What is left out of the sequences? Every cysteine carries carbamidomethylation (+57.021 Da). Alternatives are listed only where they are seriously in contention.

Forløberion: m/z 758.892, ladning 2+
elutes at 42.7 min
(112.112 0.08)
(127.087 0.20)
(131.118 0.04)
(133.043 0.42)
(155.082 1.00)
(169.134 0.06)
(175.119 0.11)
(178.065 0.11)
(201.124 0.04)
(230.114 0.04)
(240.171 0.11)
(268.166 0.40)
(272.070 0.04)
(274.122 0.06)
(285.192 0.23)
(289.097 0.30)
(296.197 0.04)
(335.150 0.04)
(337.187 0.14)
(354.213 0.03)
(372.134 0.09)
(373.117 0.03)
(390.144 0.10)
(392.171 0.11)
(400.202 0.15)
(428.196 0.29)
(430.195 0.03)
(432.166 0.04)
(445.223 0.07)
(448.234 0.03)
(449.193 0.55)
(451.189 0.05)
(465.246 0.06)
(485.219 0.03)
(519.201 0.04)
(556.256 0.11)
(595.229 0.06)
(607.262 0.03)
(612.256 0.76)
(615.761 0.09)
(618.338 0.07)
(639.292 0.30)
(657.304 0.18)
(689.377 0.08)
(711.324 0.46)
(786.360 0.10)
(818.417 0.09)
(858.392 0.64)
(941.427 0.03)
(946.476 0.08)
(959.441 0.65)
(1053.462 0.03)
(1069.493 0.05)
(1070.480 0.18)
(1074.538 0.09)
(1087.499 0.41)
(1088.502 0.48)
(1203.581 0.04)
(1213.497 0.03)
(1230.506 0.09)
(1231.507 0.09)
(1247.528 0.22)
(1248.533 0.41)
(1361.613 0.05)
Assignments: y1 (175.119), y4 (448.234), y6 (618.338), y7 (689.377), y8 (818.417), y9 (946.476), y10 (1074.538), y11 (1203.581), b2 (201.124), b3-H2O (296.197)
Assignment: LSLEQQEAGLMAAR (confidence 90%)
Chemical formula: C63H109N19O22S; Calculated mass: 1515.7715 Da; Share of listed intensity explained: 6%; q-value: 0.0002; Protein's organism: Synechocystis sp.; Precursor neutral mass: 1515.769 Da

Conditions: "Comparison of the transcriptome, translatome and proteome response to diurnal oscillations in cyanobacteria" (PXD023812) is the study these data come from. Taxonomy: Synechocystis sp. PCC 6803 substr. GT-I. Digestion of the proteins employed trypsin. The measurements used Q Exactive HF as the mass spectrometer and HCD for fragmentation.